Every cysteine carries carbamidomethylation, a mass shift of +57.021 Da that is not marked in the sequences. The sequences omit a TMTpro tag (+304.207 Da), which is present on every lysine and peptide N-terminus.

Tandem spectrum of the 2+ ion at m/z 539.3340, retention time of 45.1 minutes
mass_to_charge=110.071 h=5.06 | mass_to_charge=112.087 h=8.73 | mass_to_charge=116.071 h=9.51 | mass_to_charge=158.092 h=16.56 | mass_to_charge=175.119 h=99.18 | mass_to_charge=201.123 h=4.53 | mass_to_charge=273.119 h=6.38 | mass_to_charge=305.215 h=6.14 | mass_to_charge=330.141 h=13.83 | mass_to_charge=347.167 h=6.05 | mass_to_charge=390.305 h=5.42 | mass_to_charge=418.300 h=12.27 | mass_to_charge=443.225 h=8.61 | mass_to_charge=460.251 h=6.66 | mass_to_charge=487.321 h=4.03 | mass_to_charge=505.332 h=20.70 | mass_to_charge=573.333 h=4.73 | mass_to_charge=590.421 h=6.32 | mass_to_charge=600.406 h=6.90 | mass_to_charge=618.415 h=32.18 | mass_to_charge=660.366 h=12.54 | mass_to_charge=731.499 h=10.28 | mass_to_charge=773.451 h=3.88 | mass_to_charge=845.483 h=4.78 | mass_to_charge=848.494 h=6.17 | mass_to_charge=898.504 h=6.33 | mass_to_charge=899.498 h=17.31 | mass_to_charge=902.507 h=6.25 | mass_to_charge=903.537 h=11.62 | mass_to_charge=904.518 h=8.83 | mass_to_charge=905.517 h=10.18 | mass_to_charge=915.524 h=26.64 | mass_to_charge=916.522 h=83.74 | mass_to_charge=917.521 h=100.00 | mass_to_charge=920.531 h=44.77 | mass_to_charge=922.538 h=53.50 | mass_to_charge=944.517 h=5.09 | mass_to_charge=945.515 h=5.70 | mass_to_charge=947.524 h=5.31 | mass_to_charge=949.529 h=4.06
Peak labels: 175.12 -> y1; 347.17 -> y3; 460.25 -> y4; 573.33 -> y5; 660.37 -> y6; 418.30 -> b1; 505.33 -> b2; 618.42 -> b3; 731.50 -> b4; 903.54 -> b6; 158.09 -> y1-NH3; 273.12 -> y2-NH3; 330.14 -> y3-NH3; 443.23 -> y4-NH3; 487.32 -> b2-H2O; 600.41 -> b3-H2O; 390.31 -> a1; 590.42 -> a3; 112.09 -> imm R-NH3; 305.22 -> tag ion
Best match: LSLIGDR
Estimated probability: 99%
Other candidates: none close
Modifications: only the fixed ones | Molecular formula: C41[13C]7H85N11[15N]2O14 | Precursor error: +1.9 ppm | Intensity explained: 42% | Bonds covered: 5 of 6 | Source protein: Protein furry homolog-like (FRYL, O94915) | Species: Homo sapiens

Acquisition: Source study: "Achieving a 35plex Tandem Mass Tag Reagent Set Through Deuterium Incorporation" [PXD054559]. Derived from Homo sapiens. Conditions of this sample: material: cells. Digestion of the proteins employed trypsin. Acquired with HCD fragmentation.